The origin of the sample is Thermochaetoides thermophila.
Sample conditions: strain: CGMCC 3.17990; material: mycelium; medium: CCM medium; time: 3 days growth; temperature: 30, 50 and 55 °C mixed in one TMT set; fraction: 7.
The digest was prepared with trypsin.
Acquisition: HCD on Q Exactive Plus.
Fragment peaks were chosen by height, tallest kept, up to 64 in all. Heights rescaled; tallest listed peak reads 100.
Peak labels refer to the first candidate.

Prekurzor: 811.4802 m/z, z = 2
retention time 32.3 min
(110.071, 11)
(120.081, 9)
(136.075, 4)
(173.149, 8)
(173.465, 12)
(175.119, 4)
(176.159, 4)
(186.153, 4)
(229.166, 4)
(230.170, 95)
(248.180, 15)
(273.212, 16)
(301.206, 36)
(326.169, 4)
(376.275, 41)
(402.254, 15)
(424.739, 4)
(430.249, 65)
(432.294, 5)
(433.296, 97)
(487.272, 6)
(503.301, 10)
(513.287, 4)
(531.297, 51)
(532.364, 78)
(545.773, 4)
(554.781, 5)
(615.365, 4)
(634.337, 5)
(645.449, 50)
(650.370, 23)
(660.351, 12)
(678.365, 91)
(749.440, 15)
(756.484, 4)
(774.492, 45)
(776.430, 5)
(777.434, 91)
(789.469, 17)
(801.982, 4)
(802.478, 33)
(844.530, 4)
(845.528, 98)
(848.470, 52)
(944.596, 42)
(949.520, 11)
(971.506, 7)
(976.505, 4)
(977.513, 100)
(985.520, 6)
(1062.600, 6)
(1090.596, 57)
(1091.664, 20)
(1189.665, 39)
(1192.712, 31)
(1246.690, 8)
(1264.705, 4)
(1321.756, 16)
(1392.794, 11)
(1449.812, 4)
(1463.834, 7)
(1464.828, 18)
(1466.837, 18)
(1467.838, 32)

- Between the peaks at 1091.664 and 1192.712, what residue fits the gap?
  Subtraction gives 101.048, which matches the residue mass of threonine (T) (101.048).

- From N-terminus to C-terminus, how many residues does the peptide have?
  11 amino acid residues.

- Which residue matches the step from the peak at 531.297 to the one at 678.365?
  The spacing comes out at 147.068. That corresponds to phenylalanine (F), residue mass 147.068.

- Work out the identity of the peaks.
  376.275 (y1 +K[+229.1629]), 433.296 (y2 +G), 532.364 (y3 +V), 645.449 (y4 +I), 774.492 (y5 +E), 845.528 (y6 +A), 944.596 (y7 +V), 1091.664 (y8 +F), 1192.712 (y9 +T), 1321.756 (y10 +E), 301.206 (b1 +[+229.1629]-A), 430.249 (b2 +E), 531.297 (b3 +T), 678.365 (b4 +F), 777.434 (b5 +V), 848.470 (b6 +A), 977.513 (b7 +E), 1090.596 (b8 +I), 1189.665 (b9 +V), 1246.690 (b10 +G), 756.484 (y5-H2O), 513.287 (b3-H2O), 660.351 (b4-H2O), 273.212 (a1), 402.254 (a2), 503.301 (a3), 650.370 (a4), 749.440 (a5), 949.520 (a7), 1062.600 (a8), 802.478 (precursor-H2O++), 120.081 (F immonium), 230.170 (intact tag)

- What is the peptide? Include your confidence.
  {"[+229.1629]-AETFVAEIVGK[+229.1629]": 0.99}